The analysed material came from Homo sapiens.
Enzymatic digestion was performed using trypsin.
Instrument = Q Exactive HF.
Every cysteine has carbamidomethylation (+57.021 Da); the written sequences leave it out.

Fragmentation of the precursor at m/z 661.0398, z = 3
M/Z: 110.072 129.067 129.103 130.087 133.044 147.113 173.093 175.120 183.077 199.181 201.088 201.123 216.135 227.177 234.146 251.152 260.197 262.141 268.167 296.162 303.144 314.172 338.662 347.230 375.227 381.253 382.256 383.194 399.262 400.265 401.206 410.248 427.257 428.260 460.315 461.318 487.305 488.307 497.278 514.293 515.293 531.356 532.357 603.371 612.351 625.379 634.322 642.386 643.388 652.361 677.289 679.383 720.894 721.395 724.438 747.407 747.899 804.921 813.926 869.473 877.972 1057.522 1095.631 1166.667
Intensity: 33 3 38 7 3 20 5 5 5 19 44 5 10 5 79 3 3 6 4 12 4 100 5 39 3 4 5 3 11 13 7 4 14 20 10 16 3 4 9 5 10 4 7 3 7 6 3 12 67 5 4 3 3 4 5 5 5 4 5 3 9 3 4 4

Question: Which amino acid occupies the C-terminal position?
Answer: The residue is lysine (K).

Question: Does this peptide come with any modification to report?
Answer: No, none to report.

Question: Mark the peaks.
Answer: y1 at 147.113, y2 at 262.141, y3 at 375.227, y4 at 488.307, y6 at 724.438, y10 at 1095.631, y11 at 1166.667, y12 2+ at 652.361, y13 2+ at 720.894, y15 2+ at 813.926, y16 2+ at 877.972, b2 at 227.177, b14 2+ at 747.407, y1-H2O at 129.103, y1-NH3 at 130.087, y15-H2O 2+ at 804.921, b8-NH3 at 869.473, a2 at 199.181, H immonium at 110.072, y13 2+ isotope at 721.395

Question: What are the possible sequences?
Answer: {"LLKADHHATNGVVHLIDK": 0.99}

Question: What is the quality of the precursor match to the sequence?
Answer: m/z calculated: 661.0374. Resulting error: +3.6 ppm.